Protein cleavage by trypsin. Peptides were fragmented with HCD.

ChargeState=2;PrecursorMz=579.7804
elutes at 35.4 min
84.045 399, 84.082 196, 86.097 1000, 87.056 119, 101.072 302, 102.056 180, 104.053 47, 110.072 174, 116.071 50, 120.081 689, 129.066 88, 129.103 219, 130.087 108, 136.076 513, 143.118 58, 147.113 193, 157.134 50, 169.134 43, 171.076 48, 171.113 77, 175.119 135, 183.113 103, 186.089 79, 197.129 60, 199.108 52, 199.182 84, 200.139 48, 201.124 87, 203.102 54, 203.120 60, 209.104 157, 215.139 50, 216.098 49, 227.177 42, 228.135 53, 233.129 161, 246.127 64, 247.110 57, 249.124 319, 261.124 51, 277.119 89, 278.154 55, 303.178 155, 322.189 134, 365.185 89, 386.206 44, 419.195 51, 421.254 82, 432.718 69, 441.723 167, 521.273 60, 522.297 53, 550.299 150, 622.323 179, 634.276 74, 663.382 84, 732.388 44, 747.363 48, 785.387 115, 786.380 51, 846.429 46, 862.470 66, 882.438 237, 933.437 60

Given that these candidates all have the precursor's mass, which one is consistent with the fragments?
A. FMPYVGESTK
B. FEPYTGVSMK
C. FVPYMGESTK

Best fit: B
For the b and y ions, the match counts are 1 for A, 9 for B and 1 for C.

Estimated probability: 0.99
Matched peaks: 147.113: y1 | 278.154: y2 | 365.185: y3 | 521.273: y5 | 622.323: y6 | 785.387: y7 | 882.438: y8 | 441.723: y8^2+ | 277.119: b2 | 129.103: y1-H2O | 130.087: y1-NH3 | 261.124: y2-NH3 | 432.718: y8-H2O^2+ | 249.124: a2 | 419.195: int PYTG | 84.045: imm. E-H2O | 84.082: imm. K-NH3 | 102.056: imm. E | 104.053: imm. M | 120.081: imm. F | 136.076: imm. Y
Another precursor seems to contribute: AHLVEIQVNGGTIEQK (3+), giving 209.104: b2 | 322.189: b3 | 421.254: b4 | 550.299: b5 | 663.382: b6 | 732.388: y7 | 846.429: y8